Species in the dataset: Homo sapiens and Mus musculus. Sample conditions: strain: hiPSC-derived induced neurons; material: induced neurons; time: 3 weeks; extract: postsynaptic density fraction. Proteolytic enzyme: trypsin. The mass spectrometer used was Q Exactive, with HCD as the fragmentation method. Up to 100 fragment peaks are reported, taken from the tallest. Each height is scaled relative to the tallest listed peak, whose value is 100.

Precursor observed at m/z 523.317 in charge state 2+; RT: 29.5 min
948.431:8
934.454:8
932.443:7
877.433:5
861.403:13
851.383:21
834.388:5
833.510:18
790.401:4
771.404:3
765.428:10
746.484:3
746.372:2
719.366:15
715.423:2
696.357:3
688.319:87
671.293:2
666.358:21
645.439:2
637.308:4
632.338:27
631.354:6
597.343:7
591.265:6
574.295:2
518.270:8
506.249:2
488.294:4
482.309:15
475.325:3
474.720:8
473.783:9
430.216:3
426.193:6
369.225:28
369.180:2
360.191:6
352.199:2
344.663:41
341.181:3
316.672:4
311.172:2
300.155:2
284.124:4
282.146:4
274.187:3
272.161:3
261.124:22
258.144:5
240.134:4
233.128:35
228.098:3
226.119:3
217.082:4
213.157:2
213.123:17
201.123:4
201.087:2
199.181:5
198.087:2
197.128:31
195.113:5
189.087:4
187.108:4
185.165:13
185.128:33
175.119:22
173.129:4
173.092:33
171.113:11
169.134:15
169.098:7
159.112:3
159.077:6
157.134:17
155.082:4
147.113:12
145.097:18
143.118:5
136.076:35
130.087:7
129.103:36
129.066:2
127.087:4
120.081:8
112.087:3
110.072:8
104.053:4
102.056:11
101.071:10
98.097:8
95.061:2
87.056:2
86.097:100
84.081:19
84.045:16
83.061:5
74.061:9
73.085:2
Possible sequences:
1) [Delta:H(2)C(2)]-VSSTGLSLKK [35%]
Matched peaks: 86.097 -> Imm-L/I, 129.103 -> y1-H2O+, 185.128 -> a2+, 84.081 -> Imm-K-NH3, 833.510 -> y8+, 213.123 -> b2+, 147.113 -> y1+, 74.061 -> Imm-T, 98.097 -> a1+, 130.087 -> y1-NH3+, 195.113 -> b2-H2O+, 282.146 -> b3-H2O+, 746.484 -> y7+, 272.161 -> a3+, 475.325 -> y4+, 300.155 -> b3+